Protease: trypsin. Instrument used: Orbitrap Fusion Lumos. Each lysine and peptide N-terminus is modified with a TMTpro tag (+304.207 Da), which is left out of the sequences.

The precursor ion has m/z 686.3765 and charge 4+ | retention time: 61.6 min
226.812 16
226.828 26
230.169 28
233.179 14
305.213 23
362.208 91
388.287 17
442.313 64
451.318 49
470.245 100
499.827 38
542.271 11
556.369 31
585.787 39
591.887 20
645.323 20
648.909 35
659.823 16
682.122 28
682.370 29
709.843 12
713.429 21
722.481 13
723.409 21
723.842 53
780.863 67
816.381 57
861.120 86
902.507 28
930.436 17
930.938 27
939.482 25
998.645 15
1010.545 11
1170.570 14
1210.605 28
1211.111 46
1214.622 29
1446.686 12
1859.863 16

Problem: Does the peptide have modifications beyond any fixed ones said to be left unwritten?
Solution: No, none.

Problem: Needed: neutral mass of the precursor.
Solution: Result 2741.477 Da; calc: (m/z − 1.00728) × 4.

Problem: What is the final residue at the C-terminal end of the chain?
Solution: K = lysine.

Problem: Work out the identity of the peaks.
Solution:
y(1) +K: 451.318
y(2)++ +K: 442.313
y(3) +D: 998.645
y(3)++: 499.827
y(4)++ +I: 556.369
y(5)++ +A: 591.887
y(6)++ +N: 648.909
y(7)++ +E: 713.429
y(11)++: 902.507
y(13)++ +TD: 1010.545
b(3) +RFD: 723.409
b(3)++: 362.208
b(5) +TD: 939.482
b(5)++: 470.245
b(7)++ +SG: 542.271
b(8) +S: 1170.570
b(8)++: 585.787
b(10) +FE: 1446.686
b(10)++: 723.842
b(11)++ +N: 780.863
b(12)++ +A: 816.381
b(14) +ID: 1859.863
b(14)++: 930.436
precursor-NH3++++: 682.122
intact tag: 305.213
precursor-NH3++++ 13C: 682.370
b(14)++ 13C: 930.938

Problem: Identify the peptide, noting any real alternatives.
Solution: RFDTDSGSFENAIDKK
Reliability: secure, 99%

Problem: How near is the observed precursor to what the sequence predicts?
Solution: Error in ppm: -1.3 (calculated m/z 686.3774).

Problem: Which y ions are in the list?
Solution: y1, y2, y3, y4, y5, y6, y7, y11 and y13.

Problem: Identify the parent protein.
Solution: DUF2066 domain-containing protein (Bd2077, Q6MLD5), residues 262 to 277.